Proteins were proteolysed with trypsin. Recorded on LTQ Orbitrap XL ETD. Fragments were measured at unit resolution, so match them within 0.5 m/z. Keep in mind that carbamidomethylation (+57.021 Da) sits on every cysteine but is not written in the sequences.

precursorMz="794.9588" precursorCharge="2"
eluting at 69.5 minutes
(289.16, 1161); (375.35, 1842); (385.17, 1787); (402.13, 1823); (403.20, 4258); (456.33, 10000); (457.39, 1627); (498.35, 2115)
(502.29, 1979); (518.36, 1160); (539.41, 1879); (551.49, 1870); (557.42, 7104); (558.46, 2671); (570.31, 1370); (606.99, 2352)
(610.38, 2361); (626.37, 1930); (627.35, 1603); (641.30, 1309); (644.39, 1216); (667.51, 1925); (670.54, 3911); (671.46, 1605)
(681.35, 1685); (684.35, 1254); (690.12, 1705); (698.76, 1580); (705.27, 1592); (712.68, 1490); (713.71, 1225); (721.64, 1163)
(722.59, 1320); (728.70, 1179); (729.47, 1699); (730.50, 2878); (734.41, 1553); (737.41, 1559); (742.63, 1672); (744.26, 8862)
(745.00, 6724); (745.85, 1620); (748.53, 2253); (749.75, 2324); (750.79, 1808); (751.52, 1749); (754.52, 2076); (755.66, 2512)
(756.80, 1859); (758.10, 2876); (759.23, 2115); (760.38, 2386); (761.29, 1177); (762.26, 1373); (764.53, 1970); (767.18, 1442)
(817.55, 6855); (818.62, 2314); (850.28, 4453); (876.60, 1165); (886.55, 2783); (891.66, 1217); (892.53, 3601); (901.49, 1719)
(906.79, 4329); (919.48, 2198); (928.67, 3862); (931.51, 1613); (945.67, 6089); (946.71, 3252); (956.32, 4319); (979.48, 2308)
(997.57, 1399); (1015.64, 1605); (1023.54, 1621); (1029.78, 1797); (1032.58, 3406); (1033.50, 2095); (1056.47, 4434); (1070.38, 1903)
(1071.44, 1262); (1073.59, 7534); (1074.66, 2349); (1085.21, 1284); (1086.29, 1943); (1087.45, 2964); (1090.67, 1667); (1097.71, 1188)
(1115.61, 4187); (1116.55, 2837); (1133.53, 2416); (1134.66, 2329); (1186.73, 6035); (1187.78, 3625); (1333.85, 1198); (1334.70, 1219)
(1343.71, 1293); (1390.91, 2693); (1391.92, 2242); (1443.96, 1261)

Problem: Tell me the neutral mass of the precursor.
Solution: First m/z − 1.00728, then × 2: 1587.903 Da.

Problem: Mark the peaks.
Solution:
y4+	456.33
y5+	557.42
y6+	670.54
y7+	817.55
y8+	945.67
y9+	1073.59
y10+	1186.73
y11+	1333.85
y11++	667.51
y12+	1390.91
b4+	403.20
b6+	644.39
b8+	919.48
b9+	1032.58
b10+	1133.53
b12+	1343.71
y5-H2O+	539.41
b4-H2O+	385.17
b5-H2O+	498.35
b6-H2O+	626.37
b8-H2O+	901.49
b10-H2O+	1115.61
y4+ 13C	457.39
y5+ 13C	558.46
y6+ 13C	671.46
y7+ 13C	818.62
y8+ 13C	946.71
b9+ 13C	1033.50
y9+ 13C	1074.66
y10+ 13C	1187.78
y11+ 13C	1334.70
y12+ 13C	1391.92

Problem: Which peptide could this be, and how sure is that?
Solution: TPGFLQQFITPIVK
Confidence: very high, 99%

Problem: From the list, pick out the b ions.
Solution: b4, b6, b8, b9, b10 and b12.